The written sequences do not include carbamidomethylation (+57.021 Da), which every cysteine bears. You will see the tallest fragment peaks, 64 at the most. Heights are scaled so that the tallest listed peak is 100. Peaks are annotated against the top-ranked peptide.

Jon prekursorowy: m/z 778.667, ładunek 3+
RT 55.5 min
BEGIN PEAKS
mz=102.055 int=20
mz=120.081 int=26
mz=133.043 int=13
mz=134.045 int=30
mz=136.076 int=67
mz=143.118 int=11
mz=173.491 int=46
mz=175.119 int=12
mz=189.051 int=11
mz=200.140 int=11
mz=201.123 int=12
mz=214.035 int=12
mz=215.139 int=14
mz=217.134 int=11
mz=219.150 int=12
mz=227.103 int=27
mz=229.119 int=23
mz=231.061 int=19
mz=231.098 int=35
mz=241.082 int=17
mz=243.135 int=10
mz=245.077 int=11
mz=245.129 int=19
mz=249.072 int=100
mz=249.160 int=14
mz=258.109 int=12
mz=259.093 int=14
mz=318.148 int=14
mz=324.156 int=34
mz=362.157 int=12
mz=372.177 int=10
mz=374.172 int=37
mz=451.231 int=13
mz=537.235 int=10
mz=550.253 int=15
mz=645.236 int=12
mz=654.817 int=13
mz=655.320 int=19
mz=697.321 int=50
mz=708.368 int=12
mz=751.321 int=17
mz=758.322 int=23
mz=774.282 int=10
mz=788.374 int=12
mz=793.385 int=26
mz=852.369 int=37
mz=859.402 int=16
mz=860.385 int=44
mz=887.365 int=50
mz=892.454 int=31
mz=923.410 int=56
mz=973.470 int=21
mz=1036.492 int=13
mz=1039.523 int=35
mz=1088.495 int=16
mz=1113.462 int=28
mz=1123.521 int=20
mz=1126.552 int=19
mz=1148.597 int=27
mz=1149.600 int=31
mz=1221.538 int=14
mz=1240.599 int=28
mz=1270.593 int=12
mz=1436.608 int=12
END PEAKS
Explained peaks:
134.045 y1+
249.072 y2+
362.157 y3+
1221.538 y10+
243.135 b2+
372.177 b3+
758.322 b6+
887.365 b7+
1113.462 b9+
1436.608 b12+
231.061 y2-H2O+
215.139 a2+
324.156 internal-PEP
374.172 internal-EPF
537.235 internal-PFEY
550.253 internal-PEPPE
697.321 internal-PPEPFE
102.055 Imm-E
120.081 Imm-F
136.076 Imm-Y
ID: IEEEEQEPEPPEPFEYIDD
Certainty: 0.99
Modified residues: none; Formula: C103H144N20O42; Matched intensity: 40%; Precursor neutral mass: 2332.979 Da; Residues the ladder does not order: I1-E2, E4-Q6, P8-E9, P10-E12, P13-Y16

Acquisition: Derived from Homo sapiens. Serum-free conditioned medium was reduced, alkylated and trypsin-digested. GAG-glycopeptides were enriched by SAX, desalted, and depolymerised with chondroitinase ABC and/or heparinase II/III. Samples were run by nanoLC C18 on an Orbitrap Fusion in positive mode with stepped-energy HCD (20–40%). Conditions of this sample: strain: SH-SY5Y; material: conditioned culture medium (secretome); genotype: wild type; medium: serum-free RPMI. Protease for the digest: trypsin. Instrument used: Orbitrap Fusion. Fragmentation used: HCD.